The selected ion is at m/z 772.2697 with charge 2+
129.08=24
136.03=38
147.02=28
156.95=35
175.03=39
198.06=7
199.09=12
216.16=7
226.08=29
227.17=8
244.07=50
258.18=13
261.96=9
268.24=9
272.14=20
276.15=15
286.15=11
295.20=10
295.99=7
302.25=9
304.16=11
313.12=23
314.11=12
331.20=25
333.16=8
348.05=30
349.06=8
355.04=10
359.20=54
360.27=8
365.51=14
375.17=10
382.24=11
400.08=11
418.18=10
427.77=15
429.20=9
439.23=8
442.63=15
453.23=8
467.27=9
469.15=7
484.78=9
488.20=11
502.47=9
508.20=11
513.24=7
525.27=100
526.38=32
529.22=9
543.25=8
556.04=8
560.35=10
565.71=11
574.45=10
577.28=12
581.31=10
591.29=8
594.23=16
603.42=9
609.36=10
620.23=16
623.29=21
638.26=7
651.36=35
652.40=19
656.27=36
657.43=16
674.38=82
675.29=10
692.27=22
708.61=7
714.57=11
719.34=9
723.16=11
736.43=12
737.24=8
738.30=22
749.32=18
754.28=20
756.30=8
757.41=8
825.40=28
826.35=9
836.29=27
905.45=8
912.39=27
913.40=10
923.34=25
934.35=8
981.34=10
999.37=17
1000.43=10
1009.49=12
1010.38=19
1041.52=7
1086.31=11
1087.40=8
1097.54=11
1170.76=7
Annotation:
mz,ion
147.02,a2
175.03,b2 or y1
244.07,b3-H2O
261.96,b3 or y2
331.20,b4-H2O
359.20,y3
360.27,y3+i
418.18,b5-H2O
508.20,y4-H2O
525.27,y5-H3PO4
526.38,y5-H3PO4+i
623.29,y5
692.27,y6-H3PO4
749.32,y7-H3PO4
754.28,b9
836.29,y8-H3PO4
923.34,y9-H3PO4
934.35,y8
1010.38,y10-H3PO4
Candidates, best first:
* SSSSSSSSGS[Phospho]PS[Phospho]PSR (prob. 85%)
* SSSSSSSSGS[Phospho]PSPS[Phospho]R (prob. 10%)
Same sequence; the site is what is uncertain.
PTMs: phosphorylation on S10 and phosphorylation on S12
Chemical formula: C51H88N18O33P2
Monoisotopic mass: 1542.5236 Da
Mass error: +0.8 ppm
Intensity explained: 32%
Protein match: RNA-binding protein with serine-rich domain 1 (Rnps1, Q99M28)
Species: Mus musculus
Precursor neutral mass: 1542.525 Da

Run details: The biological source of the sample is Mus musculus. Data were collected on Orbitrap Fusion Lumos. The fragment scans are low resolution (about ±0.5 m/z).